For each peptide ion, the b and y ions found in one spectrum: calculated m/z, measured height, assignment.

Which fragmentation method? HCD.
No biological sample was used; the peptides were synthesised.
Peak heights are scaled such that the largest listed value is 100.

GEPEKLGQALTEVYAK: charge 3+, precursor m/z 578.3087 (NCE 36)
<pre>
• 147.113 40% = y1
• 187.071 60% = b2
• 218.150 46% = y2
• 284.124 1% = b3
• 355.690 2% = y6 2+
• 381.213 66% = y3
• 412.232 1% = y7 2+
• 480.282 39% = y4
• 609.324 31% = y5
• 654.346 7% = b6
• 660.880 22% = y12 2+
• 710.372 100% = y6
• 711.367 29% = b7
• 725.401 16% = y13 2+
• 773.927 21% = y14 2+
• 823.456 33% = y7
• 839.426 2% = b8
• 894.493 27% = y8
• 910.463 4% = b9
• 1022.552 4% = y9
• 1023.547 2% = b10
• 1079.573 40% = y10
• 1192.657 22% = y11
• 1320.752 4% = y12
</pre>

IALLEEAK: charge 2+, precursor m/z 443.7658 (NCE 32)
<pre>
• 147.113 12% = y1
• 185.128 93% = b2
• 218.150 44% = y2
• 295.163 1% = y5 2+
• 298.213 18% = b3
• 347.193 29% = y3
• 351.705 3% = y6 2+
• 476.235 50% = y4
• 589.319 68% = y5
• 702.403 100% = y6
• 773.440 91% = y7
</pre>

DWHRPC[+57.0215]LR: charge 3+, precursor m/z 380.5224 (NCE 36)
<pre>
• 175.119 72% = y1
• 288.203 12% = y2
• 351.197 22% = y5 2+
• 419.727 74% = y6 2+
• 448.234 14% = y3
• 545.286 100% = y4
</pre>